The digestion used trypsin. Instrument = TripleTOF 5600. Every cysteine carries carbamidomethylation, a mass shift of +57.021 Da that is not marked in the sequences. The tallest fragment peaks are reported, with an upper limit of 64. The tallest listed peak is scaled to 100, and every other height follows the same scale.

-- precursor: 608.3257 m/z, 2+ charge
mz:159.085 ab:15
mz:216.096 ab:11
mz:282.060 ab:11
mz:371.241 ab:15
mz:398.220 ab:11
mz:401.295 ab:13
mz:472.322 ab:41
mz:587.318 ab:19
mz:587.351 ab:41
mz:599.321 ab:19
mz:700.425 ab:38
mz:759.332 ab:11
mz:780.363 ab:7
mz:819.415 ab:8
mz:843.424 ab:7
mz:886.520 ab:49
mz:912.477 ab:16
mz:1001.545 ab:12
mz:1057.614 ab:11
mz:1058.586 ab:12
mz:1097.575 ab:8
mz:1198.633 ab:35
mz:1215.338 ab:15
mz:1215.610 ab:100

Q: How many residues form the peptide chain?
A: 11 residues long.

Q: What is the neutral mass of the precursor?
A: Take the m/z, subtract 1.00728, multiply what remains by 2, and you get 1214.637 Da.

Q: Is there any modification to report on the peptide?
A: No reportable modification.

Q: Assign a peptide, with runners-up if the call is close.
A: TGGNWLDALLR, probability 99%

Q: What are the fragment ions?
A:
m/z 216.096: b3
m/z 401.295: y3
m/z 472.322: y4
m/z 587.351: y5
m/z 599.321: parent-H2O^2+
m/z 700.425: y6
m/z 886.520: y7
m/z 1097.575: y10-NH3

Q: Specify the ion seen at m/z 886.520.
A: Assignment for m/z 886.520: y7, i.e. the last 7 residues (WLDALLR), charge 1+.

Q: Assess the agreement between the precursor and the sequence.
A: The calculated value is m/z 608.3277, and the resulting error is -3.2 ppm.